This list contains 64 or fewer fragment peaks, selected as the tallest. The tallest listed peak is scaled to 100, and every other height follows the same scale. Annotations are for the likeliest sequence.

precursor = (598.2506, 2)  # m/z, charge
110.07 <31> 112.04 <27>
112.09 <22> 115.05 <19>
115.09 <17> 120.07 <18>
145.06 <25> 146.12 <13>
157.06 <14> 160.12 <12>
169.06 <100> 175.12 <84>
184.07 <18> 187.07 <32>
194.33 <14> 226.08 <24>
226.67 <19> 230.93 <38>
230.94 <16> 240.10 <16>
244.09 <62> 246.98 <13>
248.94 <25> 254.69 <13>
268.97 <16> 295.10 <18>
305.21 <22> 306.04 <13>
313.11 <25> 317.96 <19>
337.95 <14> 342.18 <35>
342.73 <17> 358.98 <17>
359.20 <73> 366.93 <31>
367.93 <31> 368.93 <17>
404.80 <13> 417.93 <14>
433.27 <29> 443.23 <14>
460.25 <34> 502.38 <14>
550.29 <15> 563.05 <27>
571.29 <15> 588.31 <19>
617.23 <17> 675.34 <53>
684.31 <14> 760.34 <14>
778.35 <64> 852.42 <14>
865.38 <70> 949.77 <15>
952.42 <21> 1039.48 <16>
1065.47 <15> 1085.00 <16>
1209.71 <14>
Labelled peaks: y1 175.12, y3 359.20, y4 460.25, y5 588.31, y6 675.34, y7 778.35, y8 865.38, y9 952.42, b2 187.07, b3 244.09, y3-NH3 342.18, y4-NH3 443.23, y5-NH3 571.29, y7-H2O 760.34, b2-H2O 169.06, b3-H2O 226.08, b4-H2O 313.11, int. GG 115.05, int. GS 145.06, imm(R-NH3) 112.09
Top hit: [Acetyl]-SGGSSCSQTPSR
Estimated confidence: high
Alternatives: none
Modifications: acetylation on the N-terminus
Molecular formula: C44H74N16O21S
Calculated mass: 1194.4935 Da
Precursor mass error: -5.7 ppm
Bond coverage: 9 of 11
Observed mass: 1194.487 Da
Residues the ladder does not order: S1-G2, P10-S11

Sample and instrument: The sample material stems from Homo sapiens. Experimental condition: strain: LNCaP; material: nuclear lysate. Peptides were generated by digestion with trypsin. Spectra from Orbitrap Exploris 480, fragmentation method HCD.